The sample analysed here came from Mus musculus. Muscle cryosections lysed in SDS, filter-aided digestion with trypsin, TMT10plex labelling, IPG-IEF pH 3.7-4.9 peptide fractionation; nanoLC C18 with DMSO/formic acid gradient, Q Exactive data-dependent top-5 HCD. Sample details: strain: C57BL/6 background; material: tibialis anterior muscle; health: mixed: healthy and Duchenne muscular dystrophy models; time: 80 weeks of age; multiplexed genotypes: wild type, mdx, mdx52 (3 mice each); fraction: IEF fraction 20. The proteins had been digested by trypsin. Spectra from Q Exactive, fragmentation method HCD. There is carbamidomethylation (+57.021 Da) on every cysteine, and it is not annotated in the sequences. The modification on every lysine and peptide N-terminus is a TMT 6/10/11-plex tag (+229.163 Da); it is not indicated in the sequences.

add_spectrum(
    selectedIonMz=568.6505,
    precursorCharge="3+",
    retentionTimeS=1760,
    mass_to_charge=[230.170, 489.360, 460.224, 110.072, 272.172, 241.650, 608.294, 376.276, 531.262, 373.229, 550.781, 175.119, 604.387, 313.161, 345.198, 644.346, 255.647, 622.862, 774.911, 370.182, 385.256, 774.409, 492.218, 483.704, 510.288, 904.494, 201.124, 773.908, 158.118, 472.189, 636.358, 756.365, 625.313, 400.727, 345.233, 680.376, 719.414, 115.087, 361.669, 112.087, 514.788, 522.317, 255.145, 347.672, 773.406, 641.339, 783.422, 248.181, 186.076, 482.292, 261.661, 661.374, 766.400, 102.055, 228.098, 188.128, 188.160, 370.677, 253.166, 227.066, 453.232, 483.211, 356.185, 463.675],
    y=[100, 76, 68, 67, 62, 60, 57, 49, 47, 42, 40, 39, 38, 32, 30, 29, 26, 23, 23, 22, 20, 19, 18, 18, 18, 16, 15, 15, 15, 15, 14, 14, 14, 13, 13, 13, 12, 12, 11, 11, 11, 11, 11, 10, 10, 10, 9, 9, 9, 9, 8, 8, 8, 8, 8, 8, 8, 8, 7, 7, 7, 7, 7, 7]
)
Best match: DDALRGQDDLK [near certain]
Modified residues: only the fixed ones | Monoisotopic mass: 1702.9256 Da | Precursor error: +2.4 ppm | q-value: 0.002 | Protein match: Myosin-4 (Myh4, Q5SX39) | Protein positions: 1662-1672 | Taxon: Mus musculus | Neutral mass: 1702.930 Da | Cleavage: one end was not made by the enzyme
Annotated peaks: imm R-17 112.087; cleaved tag 230.170; b1 345.198; y1 376.276; b5^2+ 400.727; b2 460.224; y2 489.360; b3 531.262; b8^2+ 550.781; y3 604.387; b9^2+ 608.294; y9^2+ 622.862; b4 644.346; y10^2+ 680.376; y4 719.414; b5-17 783.422; y6 904.494